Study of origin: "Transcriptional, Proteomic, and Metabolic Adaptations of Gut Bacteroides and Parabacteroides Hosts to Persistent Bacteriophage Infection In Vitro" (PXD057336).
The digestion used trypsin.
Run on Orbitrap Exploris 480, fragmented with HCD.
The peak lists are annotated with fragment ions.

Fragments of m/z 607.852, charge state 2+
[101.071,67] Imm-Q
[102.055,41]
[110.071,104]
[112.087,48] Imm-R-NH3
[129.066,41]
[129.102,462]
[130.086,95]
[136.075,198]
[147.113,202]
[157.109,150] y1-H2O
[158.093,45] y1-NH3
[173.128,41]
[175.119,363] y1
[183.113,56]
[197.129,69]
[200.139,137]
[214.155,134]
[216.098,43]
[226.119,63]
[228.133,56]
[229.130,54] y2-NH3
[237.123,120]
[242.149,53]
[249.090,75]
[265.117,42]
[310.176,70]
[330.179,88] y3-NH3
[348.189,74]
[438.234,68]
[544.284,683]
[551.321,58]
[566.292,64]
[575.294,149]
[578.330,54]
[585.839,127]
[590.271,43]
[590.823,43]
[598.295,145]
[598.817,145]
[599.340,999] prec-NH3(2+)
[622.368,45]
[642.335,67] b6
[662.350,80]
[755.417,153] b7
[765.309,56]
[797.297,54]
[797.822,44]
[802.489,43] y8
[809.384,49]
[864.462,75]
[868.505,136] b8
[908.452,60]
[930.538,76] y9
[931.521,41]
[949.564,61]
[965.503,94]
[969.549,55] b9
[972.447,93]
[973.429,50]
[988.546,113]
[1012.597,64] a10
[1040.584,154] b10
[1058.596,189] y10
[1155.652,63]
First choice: RQQASAIITAR
Estimated probability: 99%
Modified residues: none
Theoretical neutral mass: 1213.6891 Da
Neutral mass: 1213.689 Da
Order taken from the database: A4-A6